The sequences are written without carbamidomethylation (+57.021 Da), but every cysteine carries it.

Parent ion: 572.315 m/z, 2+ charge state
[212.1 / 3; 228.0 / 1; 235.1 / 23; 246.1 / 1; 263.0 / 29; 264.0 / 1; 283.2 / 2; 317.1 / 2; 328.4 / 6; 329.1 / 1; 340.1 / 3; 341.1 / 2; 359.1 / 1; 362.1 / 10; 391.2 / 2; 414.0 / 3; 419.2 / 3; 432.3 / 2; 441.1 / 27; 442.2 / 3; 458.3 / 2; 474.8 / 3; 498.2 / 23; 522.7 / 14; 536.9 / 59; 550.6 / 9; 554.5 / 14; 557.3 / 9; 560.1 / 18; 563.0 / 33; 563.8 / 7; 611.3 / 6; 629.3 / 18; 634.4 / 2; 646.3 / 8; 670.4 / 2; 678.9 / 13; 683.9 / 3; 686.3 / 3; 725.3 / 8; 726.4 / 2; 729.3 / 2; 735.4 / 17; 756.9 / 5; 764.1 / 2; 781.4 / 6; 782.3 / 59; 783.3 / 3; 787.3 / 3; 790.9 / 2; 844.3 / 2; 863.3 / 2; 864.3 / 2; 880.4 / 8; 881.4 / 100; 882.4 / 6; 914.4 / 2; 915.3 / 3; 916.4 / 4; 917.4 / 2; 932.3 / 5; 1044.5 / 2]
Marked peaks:
212.1  y2
283.2  y3
340.1  y4
441.1  y5
498.2  y6
611.3  y7
725.3  y8
782.3  y9
881.4  y10
1044.5  y11
522.7  y11²⁺
263.0  b2
362.1  b3
419.2  b4
646.3  b6
932.3  b10
864.3  y10-NH3
629.3  b6-NH3
686.3  b7-NH3
787.3  b8-NH3
844.3  b9-NH3
914.4  b10-H2O
915.3  b10-NH3
235.1  a2
563.0  precursor-H2O²⁺
442.2  y5 isotope
726.4  y8 isotope
783.3  y9 isotope
882.4  y10 isotope
First choice: VYVGNLGTGAGK(+8)
Confidence: 99%
Modifications: a heavy SILAC label on K12; Calculated monoisotopic mass: 1142.6175 Da; Bond coverage: 10 of 11; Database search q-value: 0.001; Organism: Homo sapiens; Measured neutral mass: 1142.615 Da

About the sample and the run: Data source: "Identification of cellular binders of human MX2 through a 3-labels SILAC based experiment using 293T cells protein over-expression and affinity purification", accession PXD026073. The sample was prepared from Homo sapiens. The study searches for cellular proteins that bind the interferon-induced antiviral protein MX2 in human 293T cells. Tagged MX2, MX1, the MX2 R11-13A mutant, GFP or GFP fused to the MX2 amino-terminal domain, or empty vector were over-expressed in cells labelled by 3-plex SILAC, affinity purified, pooled and compared by binding protein ratios. Conditions of this sample: strain: 293T; material: cell lysate; extract: streptavidin affinity purification. Cleaved with trypsin. Acquired on LTQ Orbitrap Velos. The fragment scans are low resolution (about ±0.5 m/z).